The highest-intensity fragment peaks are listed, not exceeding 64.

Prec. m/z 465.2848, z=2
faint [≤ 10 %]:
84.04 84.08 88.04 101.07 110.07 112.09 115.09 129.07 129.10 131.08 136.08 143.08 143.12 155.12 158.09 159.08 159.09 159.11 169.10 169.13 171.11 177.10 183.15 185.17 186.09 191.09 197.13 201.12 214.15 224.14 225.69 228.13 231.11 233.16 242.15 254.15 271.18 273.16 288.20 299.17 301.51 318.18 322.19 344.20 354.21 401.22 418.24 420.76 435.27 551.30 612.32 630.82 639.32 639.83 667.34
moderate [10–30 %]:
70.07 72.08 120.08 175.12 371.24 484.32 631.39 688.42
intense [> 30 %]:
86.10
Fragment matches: immonium P = 70.07 | immonium V = 72.08 | immonium L/I = 86.10 | a_2+ = 101.07 | immonium R-NH3 = 112.09 | immonium F = 120.08 | b_2+ = 129.07 | internal GL-CO = 143.12 | y_1-NH3+ = 158.09 | internal PV-CO = 169.13 | internal GL = 171.11 | y_1+ = 175.12 | internal PV = 197.13 | a_3+ = 214.15 | b_3-H2O+ = 224.14 | internal GLG = 228.13 | b_3+ = 242.15 | a_4+ = 271.18 | b_4+ = 299.17 | internal LGF = 318.18 | y_3-NH3+ = 354.21 | y_3+ = 371.24 | y_4+ = 484.32 | y_5+ = 631.39 | y_6+ = 688.42
Leading candidate: AGLGFIPVR
Confidence in the match: 70%
Alternative assignments: AGIGFIPVR, 30%
I/L variants: identical fragment masses.

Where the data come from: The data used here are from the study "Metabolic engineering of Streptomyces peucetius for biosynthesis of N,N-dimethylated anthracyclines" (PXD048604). The sample was obtained from Streptomyces peucetius subsp. caesius. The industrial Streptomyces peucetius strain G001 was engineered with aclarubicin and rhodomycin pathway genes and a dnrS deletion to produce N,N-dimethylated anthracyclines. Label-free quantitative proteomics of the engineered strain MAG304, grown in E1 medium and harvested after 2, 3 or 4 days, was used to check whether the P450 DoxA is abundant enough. Digested with trypsin. Peptides were fragmented with HCD and the spectra were recorded on Q Exactive HF.